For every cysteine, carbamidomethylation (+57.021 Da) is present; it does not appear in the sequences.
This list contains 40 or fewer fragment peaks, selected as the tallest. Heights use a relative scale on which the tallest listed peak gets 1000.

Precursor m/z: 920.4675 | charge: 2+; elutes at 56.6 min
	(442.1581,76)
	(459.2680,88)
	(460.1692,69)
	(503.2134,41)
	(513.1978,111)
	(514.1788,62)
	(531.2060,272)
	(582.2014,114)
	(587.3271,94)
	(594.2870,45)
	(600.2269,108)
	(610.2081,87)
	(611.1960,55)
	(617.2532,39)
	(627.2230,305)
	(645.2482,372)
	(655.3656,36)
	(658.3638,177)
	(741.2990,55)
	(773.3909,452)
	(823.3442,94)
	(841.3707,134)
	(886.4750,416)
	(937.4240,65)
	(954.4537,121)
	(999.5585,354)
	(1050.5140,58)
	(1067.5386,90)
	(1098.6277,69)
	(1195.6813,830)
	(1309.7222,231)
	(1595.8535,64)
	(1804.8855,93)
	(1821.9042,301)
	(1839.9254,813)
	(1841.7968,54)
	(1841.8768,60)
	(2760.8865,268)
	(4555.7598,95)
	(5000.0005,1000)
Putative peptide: EDTNANPVLLDAQGLNR - 99%
Mods: none | Precursor error: +4.5 ppm | Share of listed intensity explained: 65% | Neutral mass: 1838.920 Da
Fragment matches:
	(442.1581,76) (b4-H2O+)
	(459.2680,88) (y4+)
	(460.1692,69) (b4+)
	(503.2134,41) (a5+)
	(513.1978,111) (b5-H2O+)
	(514.1788,62) (b5-NH3+)
	(531.2060,272) (b5+)
	(582.2014,114) (unassigned)
	(587.3271,94) (y5+)
	(594.2870,45) (unassigned)
	(600.2269,108) (unassigned)
	(610.2081,87) (unassigned)
	(611.1960,55) (unassigned)
	(617.2532,39) (a6+)
	(627.2230,305) (unassigned)
	(645.2482,372) (b6+)
	(655.3656,36) (y12++)
	(658.3638,177) (y6+)
	(741.2990,55) (unassigned)
	(773.3909,452) (y7+)
	(823.3442,94) (unassigned)
	(841.3707,134) (b8+)
	(886.4750,416) (y8+)
	(937.4240,65) (b9-NH3+)
	(954.4537,121) (b9+)
	(999.5585,354) (y9+)
	(1050.5140,58) (b10-NH3+)
	(1067.5386,90) (b10+)
	(1098.6277,69) (y10+)
	(1195.6813,830) (y11+)
	(1309.7222,231) (y12+)
	(1595.8535,64) (y15+)
	(1804.8855,93) (unassigned)
	(1821.9042,301) (unassigned)
	(1839.9254,813) (prec+)
	(1841.7968,54) (unassigned)
	(1841.8768,60) (unassigned)
	(2760.8865,268) (unassigned)
	(4555.7598,95) (unassigned)
	(5000.0005,1000) (unassigned)

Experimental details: The sample analysed here came from Adineta vaga. Sample details: material: whole animal soluble protein extract. The proteins underwent trypsin digestion. Mass spectrometer: timsTOF Pro.